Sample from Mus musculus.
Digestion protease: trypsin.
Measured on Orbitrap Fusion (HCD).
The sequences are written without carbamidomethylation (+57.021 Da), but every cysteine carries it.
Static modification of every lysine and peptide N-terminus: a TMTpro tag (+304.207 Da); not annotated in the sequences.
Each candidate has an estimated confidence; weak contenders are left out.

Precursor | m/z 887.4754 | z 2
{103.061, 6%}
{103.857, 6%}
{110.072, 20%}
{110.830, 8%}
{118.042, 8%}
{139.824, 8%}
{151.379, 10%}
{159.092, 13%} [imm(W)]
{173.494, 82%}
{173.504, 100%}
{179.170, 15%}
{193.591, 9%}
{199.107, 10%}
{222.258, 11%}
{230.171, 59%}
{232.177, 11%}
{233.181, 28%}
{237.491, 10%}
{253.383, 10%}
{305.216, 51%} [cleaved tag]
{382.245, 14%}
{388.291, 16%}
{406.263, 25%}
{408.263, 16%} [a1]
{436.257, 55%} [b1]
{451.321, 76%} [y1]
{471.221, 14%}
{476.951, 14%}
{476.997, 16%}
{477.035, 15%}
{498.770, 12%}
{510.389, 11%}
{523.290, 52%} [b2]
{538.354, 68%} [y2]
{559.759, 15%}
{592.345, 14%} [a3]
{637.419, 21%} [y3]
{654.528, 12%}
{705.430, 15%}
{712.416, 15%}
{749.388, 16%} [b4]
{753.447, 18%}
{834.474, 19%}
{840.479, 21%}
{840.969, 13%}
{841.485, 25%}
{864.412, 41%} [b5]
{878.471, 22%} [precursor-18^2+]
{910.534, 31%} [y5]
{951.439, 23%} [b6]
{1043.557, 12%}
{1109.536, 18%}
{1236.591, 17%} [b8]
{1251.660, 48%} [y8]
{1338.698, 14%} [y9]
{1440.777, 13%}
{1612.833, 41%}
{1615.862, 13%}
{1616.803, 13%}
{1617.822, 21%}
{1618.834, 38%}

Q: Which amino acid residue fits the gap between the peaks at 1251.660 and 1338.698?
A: It works out to 87.038, which fits serine (S) (residue mass 87.032).

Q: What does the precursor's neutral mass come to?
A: 1772.936 Da, found by subtracting 1.00728 from the m/z and multiplying the difference by 2.

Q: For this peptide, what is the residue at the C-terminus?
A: It is lysine (K).

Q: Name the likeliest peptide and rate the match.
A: MSPEDSWVSK (99%)

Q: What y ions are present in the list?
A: y1, y2, y3, y5, y8 and y9.

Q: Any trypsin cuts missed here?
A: Missed cleavages: none.